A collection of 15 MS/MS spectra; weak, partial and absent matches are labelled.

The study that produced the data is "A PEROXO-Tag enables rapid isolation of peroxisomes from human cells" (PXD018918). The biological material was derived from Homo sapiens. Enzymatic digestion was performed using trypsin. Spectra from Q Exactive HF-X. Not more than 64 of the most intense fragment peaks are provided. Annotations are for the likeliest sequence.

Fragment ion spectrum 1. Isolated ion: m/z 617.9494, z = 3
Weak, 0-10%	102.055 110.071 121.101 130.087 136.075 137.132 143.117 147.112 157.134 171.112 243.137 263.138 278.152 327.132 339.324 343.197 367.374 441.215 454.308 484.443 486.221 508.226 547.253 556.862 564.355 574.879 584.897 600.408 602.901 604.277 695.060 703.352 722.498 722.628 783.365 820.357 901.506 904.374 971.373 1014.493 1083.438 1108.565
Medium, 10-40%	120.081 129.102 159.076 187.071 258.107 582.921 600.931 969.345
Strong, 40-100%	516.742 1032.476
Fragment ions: immonium E 102.055 | y1-H2O 129.102 | y1-NH3 130.087 | immonium Y 136.075 | y1 147.112 | a2 159.076 | b2 187.071 | b3 258.107 | y2 278.152 | int. SALA 343.197 | y3 441.215 | y4 604.277 | y6 820.357 | y7 969.345 | b11 1032.476
Rank 1: DAAVSALAALC[Methylthio]SEYYMK
Match probability: 99%
PTMs: methylthio (MMTS) blocking on C11 | Chemical formula: C80H126N18O26S3 | Intensity explained: 43%

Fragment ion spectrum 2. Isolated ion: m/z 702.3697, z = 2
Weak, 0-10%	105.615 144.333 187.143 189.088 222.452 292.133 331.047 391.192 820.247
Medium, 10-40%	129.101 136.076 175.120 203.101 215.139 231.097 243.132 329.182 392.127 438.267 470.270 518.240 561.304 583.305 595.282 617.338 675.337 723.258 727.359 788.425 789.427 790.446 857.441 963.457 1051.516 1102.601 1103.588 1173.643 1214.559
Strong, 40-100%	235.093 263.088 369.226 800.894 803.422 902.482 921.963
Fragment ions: y1 175.120 | a2 203.101 | b2 231.097 | y3 369.226 | y4 470.270 | b6-H2O 583.305 | y5 617.338 | y6 803.422 | y7 902.482 | y9 1102.601 | y10 1173.643
Rank 1: TEASLVWFTPPR
Match probability: 99%
PTMs: none | Chemical formula: C66H98N16O18 | Intensity explained: 30%

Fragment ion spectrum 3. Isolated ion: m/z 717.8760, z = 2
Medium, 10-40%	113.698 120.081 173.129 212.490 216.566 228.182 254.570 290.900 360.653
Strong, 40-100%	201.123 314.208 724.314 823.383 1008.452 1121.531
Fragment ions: a2 173.129 | b2 201.123 | b3 314.208 | y6 724.314 | y7 823.383 | y9 1008.452 | y10 1121.531
Rank 1: SLLINAVEASC[Methylthio]IR
Match probability: 90%
PTMs: methylthio (MMTS) blocking on C11 | Chemical formula: C60H107N17O19S2 | Intensity explained: 70%

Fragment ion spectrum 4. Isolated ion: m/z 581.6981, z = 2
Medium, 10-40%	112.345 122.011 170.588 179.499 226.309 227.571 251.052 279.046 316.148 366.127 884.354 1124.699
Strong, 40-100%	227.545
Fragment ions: a1 122.011 | a2 251.052 | b2 279.046 | y8 884.354
Rank 1: C[Methylthio]ETC[Methylthio]GTEEAK
Match probability: 60%
Other possibilities: something else (prob. 40%)

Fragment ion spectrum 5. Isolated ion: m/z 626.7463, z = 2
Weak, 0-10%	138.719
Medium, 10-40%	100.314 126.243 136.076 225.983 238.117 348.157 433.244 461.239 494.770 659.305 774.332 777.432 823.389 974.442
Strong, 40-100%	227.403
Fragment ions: immonium Y 136.076 | y5 659.305 | y6 774.332 | y8 974.442
Rank 1: EC[Methylthio]SLDSDYFK
Match probability: 90%
PTMs: methylthio (MMTS) blocking on C2 | Chemical formula: C53H77N11O20S2 | Intensity explained: 27%

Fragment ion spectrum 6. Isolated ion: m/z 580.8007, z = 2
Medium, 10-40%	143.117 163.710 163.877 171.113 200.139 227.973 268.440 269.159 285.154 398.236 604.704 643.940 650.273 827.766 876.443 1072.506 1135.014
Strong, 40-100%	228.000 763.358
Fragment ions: a2 143.117 | b2 171.113 | b3 285.154 | b4 398.236 | y5 650.273 | y6 763.358 | y7 876.443
Rank 1: VANIIC[Methylthio]TQPR
Match probability: 90%
PTMs: methylthio (MMTS) blocking on C6 | Chemical formula: C48H85N15O14S2 | Intensity explained: 47%

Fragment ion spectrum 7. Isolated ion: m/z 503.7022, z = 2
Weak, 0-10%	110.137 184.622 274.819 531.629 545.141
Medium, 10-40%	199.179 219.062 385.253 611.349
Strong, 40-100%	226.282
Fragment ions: a2 219.062 | y3 385.253 | y5 611.349
Rank 1: C[Methylthio]PC[Methylthio]PEPLR
Match probability: 90%
PTMs: methylthio (MMTS) blocking on C1 and methylthio (MMTS) blocking on C3 | Chemical formula: C40H67N11O11S4 | Intensity explained: 22%

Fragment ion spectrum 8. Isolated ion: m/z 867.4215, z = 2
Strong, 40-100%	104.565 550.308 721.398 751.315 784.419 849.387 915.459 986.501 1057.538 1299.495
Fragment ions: y7 784.419 | y8 915.459 | y9 986.501 | y10 1057.538
Rank 1: LVTDC[Methylthio]VAAMNPDAVLR
Match probability: 90%
PTMs: methylthio (MMTS) blocking on C5 | Chemical formula: C72H124N20O23S3 | Intensity explained: 41%

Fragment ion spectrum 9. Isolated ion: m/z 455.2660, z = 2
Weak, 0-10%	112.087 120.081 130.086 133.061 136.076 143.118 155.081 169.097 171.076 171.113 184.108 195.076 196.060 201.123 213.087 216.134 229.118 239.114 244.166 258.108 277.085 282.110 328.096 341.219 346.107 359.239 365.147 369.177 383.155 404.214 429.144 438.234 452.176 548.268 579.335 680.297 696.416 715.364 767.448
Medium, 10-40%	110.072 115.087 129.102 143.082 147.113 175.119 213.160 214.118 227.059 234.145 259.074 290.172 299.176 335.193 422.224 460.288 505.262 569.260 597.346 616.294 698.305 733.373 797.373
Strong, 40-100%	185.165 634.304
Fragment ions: immonium H 110.072 | immonium R-NH3 112.087 | a2 115.087 | b2 143.082 | y1 175.119 | b3 214.118 | y5-H2O^2 290.172 | y5^2 299.176 | y3 359.239 | y4 460.288 | y5-H2O 579.335 | y5 597.346 | y6 696.416 | y7 767.448
Rank 1: AAAVHTAIR
Match probability: 99%
PTMs: none | Chemical formula: C39H68N14O11 | Intensity explained: 26%

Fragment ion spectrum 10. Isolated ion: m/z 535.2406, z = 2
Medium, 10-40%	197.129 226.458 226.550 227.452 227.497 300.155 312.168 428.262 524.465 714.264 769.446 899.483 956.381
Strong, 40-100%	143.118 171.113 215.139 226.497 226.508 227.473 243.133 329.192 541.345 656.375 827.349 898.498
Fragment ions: a2 215.139 | b2 243.133 | y6 714.264 | y7 827.349 | y8 956.381
Rank 1: IELC[Methylthio]AMSEK
Match probability: 90%
PTMs: methylthio (MMTS) blocking on C4 | Chemical formula: C43H76N10O15S3 | Intensity explained: 22%

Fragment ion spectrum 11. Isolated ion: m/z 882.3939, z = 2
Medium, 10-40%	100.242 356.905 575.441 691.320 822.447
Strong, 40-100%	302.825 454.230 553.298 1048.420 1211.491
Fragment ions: b4 454.230 | b5 553.298 | y8 1048.420 | y9 1211.491
Rank 1: [Gln->pyro-Glu]-QITQVYGFYDEC[Methylthio]LR
Match probability: 60%
Other possibilities: something else (prob. 40%)

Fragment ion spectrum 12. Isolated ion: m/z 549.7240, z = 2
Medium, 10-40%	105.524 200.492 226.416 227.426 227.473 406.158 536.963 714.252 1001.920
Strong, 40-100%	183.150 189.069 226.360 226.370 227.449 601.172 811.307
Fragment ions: b2 189.069 | y7^2 406.158 | y5 601.172 | y6 714.252 | y7 811.307
Rank 1: MGVPIC[Methylthio]GAC[Methylthio]R
Match probability: 90%
PTMs: methylthio (MMTS) blocking on C6 and methylthio (MMTS) blocking on C9 | Chemical formula: C42H75N13O11S5 | Intensity explained: 42%

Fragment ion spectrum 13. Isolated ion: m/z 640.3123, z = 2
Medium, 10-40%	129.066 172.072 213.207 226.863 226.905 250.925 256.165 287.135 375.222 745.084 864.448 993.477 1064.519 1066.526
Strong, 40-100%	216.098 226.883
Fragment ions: b2 216.098 | b3 287.135 | y7 993.477 | y8 1064.519
Rank 1: QSANWNKFER
Match probability: 60%
Other possibilities: something else (prob. 40%)

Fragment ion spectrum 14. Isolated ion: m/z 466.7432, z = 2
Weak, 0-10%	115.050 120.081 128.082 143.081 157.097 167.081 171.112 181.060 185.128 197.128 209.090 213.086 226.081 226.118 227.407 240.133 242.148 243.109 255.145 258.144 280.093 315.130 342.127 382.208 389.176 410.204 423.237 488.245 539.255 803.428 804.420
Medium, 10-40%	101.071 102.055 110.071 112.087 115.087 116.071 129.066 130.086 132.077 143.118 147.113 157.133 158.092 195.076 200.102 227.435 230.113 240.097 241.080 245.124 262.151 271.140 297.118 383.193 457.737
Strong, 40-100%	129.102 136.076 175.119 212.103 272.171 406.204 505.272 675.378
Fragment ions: a1 101.071 | immonium E 102.055 | immonium R-NH3 112.087 | y1-NH3 158.092 | y1 175.119 | a2 230.113 | b2-H2O 240.097 | b2-NH3 241.080 | y2-NH3 245.124 | y2 262.151 | b3-H2O 297.118 | b3 315.130 | y4-NH3 389.176 | y4 406.204 | b4-H2O 410.204 | precursor-H2O^2 457.737 | y5-NH3 488.245 | y5 505.272 | y7 675.378 | y8 804.420
Rank 1: QEGIVGSSR
Match probability: 99%
PTMs: none | Chemical formula: C37H65N13O15 | Intensity explained: 39%

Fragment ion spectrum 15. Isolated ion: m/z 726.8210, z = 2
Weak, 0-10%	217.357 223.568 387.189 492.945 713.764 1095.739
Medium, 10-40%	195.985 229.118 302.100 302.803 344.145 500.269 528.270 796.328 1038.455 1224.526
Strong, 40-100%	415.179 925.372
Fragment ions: b2 229.118 | int. DDA 302.100 | b3 344.145 | a4 387.189 | b4 415.179 | a5 500.269 | b5 528.270 | y7 796.328 | y8 925.372 | y9 1038.455 | y11 1224.526
Rank 1: LDDAIEDC[Methylthio]TNAVK
Match probability: 90%
PTMs: methylthio (MMTS) blocking on C8 | Chemical formula: C58H97N15O24S2 | Intensity explained: 80%